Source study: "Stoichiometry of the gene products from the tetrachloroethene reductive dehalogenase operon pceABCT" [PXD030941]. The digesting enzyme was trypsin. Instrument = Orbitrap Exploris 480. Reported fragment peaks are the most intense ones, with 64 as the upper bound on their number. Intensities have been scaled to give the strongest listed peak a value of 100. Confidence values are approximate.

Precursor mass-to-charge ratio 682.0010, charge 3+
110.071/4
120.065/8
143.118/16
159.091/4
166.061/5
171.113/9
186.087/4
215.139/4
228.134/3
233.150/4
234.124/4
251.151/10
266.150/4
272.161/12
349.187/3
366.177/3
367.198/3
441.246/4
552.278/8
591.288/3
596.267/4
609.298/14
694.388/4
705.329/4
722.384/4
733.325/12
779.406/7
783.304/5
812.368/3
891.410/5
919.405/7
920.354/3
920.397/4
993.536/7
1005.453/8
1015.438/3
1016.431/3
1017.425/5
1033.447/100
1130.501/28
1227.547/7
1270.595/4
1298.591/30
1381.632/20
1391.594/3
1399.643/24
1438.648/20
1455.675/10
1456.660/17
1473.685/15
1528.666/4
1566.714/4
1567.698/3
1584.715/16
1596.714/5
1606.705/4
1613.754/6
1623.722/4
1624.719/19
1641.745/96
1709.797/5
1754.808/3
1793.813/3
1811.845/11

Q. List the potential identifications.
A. IHDTEHWNPPATGQGIGLT
Assignment confidence: 99%
Not ruled out: none found

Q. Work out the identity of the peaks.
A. imm H at 110.071, y1 at 120.065, GI-CO internal at 143.118, imm W at 159.091, GI internal at 171.113, GQ internal at 186.087, y2-H2O at 215.139, GIG internal at 228.134, y2 at 233.150, b2 at 251.151, PPA internal at 266.150, y3-H2O at 272.161, b3 at 366.177, PPAT internal at 367.198, PPATGQ internal at 552.278, b5 at 596.267, a6 at 705.329, b6 at 733.325, b15-H2O 2+ at 812.368, a7 at 891.410, b7 at 919.405, y11-H2O at 993.536, a8 at 1005.453, b8-H2O at 1015.438, b8 at 1033.447, b9 at 1130.501, b10 at 1227.547, a11 at 1270.595, b11 at 1298.591, b12-H2O at 1381.632, b12 at 1399.643, b13-H2O at 1438.648, b13 at 1456.660, b14-H2O at 1566.714, b14-NH3 at 1567.698, b14 at 1584.715, a15 at 1613.754, b15-H2O at 1623.722, b15-NH3 at 1624.719, b15 at 1641.745, b17 at 1811.845